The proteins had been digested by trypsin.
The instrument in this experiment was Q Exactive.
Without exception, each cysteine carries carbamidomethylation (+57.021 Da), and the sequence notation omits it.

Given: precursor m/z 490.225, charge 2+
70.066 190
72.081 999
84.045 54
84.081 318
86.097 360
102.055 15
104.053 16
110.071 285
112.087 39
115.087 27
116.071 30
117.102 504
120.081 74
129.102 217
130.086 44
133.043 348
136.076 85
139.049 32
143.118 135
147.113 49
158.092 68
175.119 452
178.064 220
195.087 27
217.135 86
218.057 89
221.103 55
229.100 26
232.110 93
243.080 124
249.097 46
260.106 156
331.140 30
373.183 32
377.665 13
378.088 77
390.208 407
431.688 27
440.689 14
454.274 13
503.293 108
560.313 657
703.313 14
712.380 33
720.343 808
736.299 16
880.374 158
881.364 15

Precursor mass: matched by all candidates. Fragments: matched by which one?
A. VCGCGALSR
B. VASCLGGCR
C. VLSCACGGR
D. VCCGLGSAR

Pick D, VCCGLGSAR. b and y ions with a match: 6 for A, 3 for B, 3 for C and 8 for D.

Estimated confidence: firm, 99%
Annotated peaks:
| m/z | ion |
|---|---|
| 72.081 | immonium V |
| 86.097 | immonium L/I |
| 112.087 | immonium R-17 |
| 133.043 | immonium C(cam) |
| 158.092 | y1-17 |
| 175.119 | y1 |
| 218.057 | int CG |
| 232.110 | a2 |
| 260.106 | b2 |
| 331.140 | int CGL |
| 373.183 | y4-17 |
| 378.088 | int CCG |
| 390.208 | y4 |
| 431.688 | y8-18^2 |
| 440.689 | y8^2 |
| 503.293 | y5 |
| 560.313 | y6 |
| 703.313 | y7-17 |
| 720.343 | y7 |
| 880.374 | y8 |